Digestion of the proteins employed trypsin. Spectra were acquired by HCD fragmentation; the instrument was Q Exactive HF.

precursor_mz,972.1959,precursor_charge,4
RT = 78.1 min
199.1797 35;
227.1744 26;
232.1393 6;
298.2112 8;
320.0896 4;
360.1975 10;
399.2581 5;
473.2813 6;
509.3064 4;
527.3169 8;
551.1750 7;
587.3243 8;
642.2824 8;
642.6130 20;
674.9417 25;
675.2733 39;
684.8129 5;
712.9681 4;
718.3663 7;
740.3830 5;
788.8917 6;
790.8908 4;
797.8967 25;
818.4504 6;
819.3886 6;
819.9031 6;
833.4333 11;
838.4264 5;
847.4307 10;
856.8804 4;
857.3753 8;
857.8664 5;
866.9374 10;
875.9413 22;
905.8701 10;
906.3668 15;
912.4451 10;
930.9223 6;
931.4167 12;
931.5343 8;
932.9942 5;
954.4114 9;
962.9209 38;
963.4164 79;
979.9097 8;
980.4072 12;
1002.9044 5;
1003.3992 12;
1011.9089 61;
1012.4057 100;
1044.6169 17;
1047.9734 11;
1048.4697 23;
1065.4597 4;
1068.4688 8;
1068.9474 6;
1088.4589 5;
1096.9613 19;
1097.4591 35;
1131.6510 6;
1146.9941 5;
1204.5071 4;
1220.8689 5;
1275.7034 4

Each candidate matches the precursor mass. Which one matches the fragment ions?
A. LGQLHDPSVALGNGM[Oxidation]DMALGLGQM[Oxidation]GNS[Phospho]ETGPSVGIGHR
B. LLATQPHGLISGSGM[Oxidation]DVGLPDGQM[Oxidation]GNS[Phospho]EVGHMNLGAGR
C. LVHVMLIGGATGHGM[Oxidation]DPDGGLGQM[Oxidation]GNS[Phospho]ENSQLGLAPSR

Candidate B: LLATQPHGLISGSGM[Oxidation]DVGLPDGQM[Oxidation]GNS[Phospho]EVGHMNLGAGR. Count of matched b and y ions: 0 for A, 23 for B and 0 for C.

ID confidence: firm, 99%
Identified fragments: y2 (232.1393) | y4 (360.1975) | y5 (473.2813) | y6 (587.3243) | y7 (718.3663) | y9 (912.4451) | y17(2+) (905.8701) | y19(2+) (1011.9089) | y19(3+) (674.9417) | y21(2+) (1096.9613) | b2 (227.1744) | b3 (298.2112) | b4 (399.2581) | b5 (527.3169) | b8 (818.4504) | b9 (931.5343) | b10 (1044.6169) | b11 (1131.6510) | b13 (1275.7034) | b15(2+) (740.3830) | b16(2+) (797.8967) | b17(2+) (847.4307) | b18(2+) (875.9413) | y17-H3PO4(2+) (856.8804) | y19-H3PO4(2+) (962.9209) | y19-CH4SO(2+) (979.9097) | y19-H2O(2+) (1002.9044) | y19-NH3(2+) (1003.3992) | y21-H3PO4(2+) (1047.9734) | b5-H2O (509.3064) | b16-H2O(2+) (788.8917) | b17-H2O(2+) (838.4264) | b18-H2O(2+) (866.9374) | a2 (199.1797) | int GM[Oxidation]D (320.0896) | y19(3+) isotope (675.2733) | y17-H3PO4(2+) isotope (857.3753) | y17(2+) isotope (906.3668) | y19-H3PO4(2+) isotope (963.4164) | y19-CH4SO(2+) isotope (980.4072) | y19(2+) isotope (1012.4057) | y21-H3PO4(2+) isotope (1048.4697) | y21(2+) isotope (1097.4591)